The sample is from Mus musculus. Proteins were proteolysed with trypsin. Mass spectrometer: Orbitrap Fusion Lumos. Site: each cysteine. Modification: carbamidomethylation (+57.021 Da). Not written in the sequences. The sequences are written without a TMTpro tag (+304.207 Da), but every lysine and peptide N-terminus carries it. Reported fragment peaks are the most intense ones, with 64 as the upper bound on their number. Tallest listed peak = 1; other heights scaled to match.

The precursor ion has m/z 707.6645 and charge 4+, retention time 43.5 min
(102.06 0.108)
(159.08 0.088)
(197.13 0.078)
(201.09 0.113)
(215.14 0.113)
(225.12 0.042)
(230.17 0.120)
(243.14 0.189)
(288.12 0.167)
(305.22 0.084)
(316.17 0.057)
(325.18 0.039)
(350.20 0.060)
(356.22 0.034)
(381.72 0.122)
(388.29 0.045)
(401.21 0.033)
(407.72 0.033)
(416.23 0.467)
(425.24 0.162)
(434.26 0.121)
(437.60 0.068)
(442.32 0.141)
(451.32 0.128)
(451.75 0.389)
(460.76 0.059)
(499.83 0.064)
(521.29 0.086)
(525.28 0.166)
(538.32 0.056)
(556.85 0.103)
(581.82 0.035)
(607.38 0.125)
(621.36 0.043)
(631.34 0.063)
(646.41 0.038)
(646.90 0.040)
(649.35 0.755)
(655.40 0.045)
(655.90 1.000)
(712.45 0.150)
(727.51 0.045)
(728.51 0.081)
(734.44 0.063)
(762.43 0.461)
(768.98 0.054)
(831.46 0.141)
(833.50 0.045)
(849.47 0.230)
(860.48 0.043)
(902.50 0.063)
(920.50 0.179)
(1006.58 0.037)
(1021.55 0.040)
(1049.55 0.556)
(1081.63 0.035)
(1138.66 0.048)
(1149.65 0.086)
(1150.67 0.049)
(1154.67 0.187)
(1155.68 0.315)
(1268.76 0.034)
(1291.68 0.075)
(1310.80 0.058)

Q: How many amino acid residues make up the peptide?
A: The peptide has 17 residues.

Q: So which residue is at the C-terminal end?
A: Lysine, symbol K.

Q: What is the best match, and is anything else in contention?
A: {"ESQISAEIELLPTNDKK": "high"}

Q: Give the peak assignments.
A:
- 451.32: y1
- 442.32: y2²⁺
- 499.83: y3²⁺
- 556.85: y4²⁺
- 607.38: y5²⁺
- 1310.80: y6
- 655.90: y6²⁺
- 437.60: y6³⁺
- 712.45: y7²⁺
- 768.98: y8²⁺
- 833.50: y9²⁺
- 434.26: b1
- 521.29: b2
- 649.35: b3
- 762.43: b4
- 849.47: b5
- 920.50: b6
- 1049.55: b7
- 1291.68: b9
- 646.90: y6-H2O²⁺
- 1081.63: y14-NH3²⁺
- 631.34: b3-H2O
- 831.46: b5-H2O
- 902.50: b6-H2O
- 621.36: a3
- 734.44: a4
- 1021.55: a7
- 159.08: int SA
- 201.09: int AE
- 215.14: int EI-CO
- 225.12: int EI-H2O
- 243.14: int EI
- 288.12: int SAE
- 356.22: int IEL
- 401.21: int ISAE
- 860.48: int PTNDK
- 102.06: imm E
- 305.22: tag ion